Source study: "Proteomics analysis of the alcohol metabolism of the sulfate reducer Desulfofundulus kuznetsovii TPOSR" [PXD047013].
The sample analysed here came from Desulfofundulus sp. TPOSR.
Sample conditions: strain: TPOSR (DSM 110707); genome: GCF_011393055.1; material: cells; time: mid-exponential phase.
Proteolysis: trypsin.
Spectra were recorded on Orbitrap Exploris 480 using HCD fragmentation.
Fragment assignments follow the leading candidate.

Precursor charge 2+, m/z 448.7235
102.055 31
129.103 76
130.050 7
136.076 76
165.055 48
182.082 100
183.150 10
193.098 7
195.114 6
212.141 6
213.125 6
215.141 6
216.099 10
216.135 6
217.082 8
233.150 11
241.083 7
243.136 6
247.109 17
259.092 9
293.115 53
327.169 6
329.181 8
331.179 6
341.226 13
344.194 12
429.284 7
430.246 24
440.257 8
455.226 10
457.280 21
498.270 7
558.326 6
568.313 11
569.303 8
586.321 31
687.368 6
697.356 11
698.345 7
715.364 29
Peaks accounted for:
  182.08 y1
  216.14 b2
  344.19 b3
  457.28 b4
  586.32 b5
  715.36 b6
  293.12 y2-H2O
  327.17 b3-NH3
  440.26 b4-NH3
  568.31 b5-H2O
  697.36 b6-H2O
  698.35 b6-NH3
  429.28 a4
  558.33 a5
  687.37 a6
  215.14 int. LE-CO
  216.10 int. SQ
  241.08 int. EE-H2O
  243.14 int. LE
  259.09 int. EE
  329.18 int. SQL
  102.06 immonium E
  136.08 immonium Y
First choice: KSQLEEY
Reliability: firm, 99%
Modifications: none; Mass error: +4.2 ppm; Intensity explained: 63%; Cleavages seen: 5 of 6; From protein: Threonine--tRNA ligase (thrS, A0A1M6F7E6); Protein positions: 225-231; Termini: one end was not made by the enzyme; Order not shown by the fragments: K1-S2